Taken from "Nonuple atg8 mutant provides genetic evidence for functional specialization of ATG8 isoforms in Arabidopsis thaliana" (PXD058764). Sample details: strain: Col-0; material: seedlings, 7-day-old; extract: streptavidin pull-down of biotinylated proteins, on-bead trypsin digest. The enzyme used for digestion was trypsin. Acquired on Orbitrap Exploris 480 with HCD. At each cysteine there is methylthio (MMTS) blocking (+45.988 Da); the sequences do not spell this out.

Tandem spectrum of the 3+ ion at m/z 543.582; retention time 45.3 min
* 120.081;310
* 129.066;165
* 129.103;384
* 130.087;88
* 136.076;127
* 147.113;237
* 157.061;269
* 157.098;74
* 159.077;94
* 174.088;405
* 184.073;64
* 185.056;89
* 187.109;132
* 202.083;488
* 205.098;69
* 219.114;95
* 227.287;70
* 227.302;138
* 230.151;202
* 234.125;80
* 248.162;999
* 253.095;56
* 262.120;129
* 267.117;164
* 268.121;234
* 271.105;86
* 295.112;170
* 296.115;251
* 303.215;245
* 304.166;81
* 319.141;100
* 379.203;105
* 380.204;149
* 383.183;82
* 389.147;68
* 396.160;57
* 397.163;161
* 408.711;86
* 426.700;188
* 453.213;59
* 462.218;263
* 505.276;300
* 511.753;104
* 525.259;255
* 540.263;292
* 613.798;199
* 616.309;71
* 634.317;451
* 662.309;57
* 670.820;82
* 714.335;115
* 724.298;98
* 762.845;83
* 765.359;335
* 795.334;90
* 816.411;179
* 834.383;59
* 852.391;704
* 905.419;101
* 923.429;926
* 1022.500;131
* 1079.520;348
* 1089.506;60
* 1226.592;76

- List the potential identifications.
  NSSNFGVASMESDRK
Confidence: secure

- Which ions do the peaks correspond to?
  923.429: y8; 852.391: y7; 202.083: b2; 634.317: y5; 174.088: a2; 129.103: y1-H2O; 1079.520: y10; 765.359: y6; 120.081: imm. F; 505.276: y4; 540.263: y10^2; 462.218: y8^2; 303.215: y2; 147.113: y1; 613.798: y11^2; 426.700: y7^2; 1022.500: y9; 262.120: internal NF; 714.335: y13^2; 511.753: y9^2; 905.419: y8-H2O; 319.141: internal NFG; 159.077: internal AS; 185.056: b2-NH3; 130.087: y1-NH3; 271.105: b3-H2O; 670.820: y12^2; 383.183: y6^2; 304.166: internal FGV; 234.125: internal NF-CO; 1226.592: y11; 157.098: internal GV; 616.309: y5-H2O; 205.098: internal FG; 184.073: b2-H2O; 834.383: y7-H2O; 453.213: y8-H2O^2; 662.309: y12-NH3^2